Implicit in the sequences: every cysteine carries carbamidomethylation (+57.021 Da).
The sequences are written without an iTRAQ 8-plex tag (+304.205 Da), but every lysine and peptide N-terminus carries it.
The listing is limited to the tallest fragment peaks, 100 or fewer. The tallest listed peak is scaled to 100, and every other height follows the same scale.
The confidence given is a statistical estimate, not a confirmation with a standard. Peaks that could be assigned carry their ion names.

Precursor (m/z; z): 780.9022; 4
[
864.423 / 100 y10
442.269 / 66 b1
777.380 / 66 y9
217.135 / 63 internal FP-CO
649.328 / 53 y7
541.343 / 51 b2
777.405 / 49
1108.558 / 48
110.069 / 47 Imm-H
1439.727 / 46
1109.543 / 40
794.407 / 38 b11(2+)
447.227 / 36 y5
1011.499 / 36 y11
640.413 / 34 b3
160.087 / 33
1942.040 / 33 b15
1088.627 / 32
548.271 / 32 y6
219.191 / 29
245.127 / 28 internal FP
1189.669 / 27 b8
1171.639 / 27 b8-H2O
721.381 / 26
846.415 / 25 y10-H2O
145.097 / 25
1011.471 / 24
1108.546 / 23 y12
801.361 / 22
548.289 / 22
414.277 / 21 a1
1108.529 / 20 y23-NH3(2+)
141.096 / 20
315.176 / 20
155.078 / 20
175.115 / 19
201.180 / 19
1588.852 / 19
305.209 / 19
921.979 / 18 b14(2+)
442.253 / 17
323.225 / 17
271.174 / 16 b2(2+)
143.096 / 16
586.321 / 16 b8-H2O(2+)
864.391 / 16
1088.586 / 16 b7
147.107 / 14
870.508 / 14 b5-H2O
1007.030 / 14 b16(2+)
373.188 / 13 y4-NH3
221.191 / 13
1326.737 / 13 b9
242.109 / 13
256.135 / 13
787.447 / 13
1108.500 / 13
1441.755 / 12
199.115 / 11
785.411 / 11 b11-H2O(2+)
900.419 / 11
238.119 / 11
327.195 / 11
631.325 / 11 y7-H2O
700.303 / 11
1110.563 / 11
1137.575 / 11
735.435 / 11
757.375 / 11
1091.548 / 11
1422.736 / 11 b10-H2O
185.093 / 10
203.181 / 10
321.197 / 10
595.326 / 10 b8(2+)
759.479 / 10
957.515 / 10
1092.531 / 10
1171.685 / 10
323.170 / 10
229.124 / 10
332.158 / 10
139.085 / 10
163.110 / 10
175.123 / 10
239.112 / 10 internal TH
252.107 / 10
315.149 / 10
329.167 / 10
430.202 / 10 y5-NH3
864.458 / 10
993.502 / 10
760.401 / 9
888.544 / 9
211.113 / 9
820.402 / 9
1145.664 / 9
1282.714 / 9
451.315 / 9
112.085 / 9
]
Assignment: HVVFTAETHNFPTGVAPFSGATTGTGGR
Estimated confidence: 99%
Alternative assignments: none in contention
Formula: C132[13C]7H210N39[15N]O42 | Calculated monoisotopic mass: 3119.5732 Da | Matched intensity: 49% | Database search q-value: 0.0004 | Residues whose order the peaks leave open: F4-E7, N10-F11, P12-G14, G20-A21, G24-R28

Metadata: Sample species: Mus musculus. Experimental condition: material: cultured fibroblast cells; time: 24 h treatment; medium: DMEM with 10% fetal bovine serum; mixed in run: normal NIH-3T3 and Ras-transformed NIH-3T3 cells treated with vehicle (DMSO), geldanamycin, PU-H71 or pochoxime A. Proteolysis: trypsin. Measurements were performed with TripleTOF 5600 as the instrument.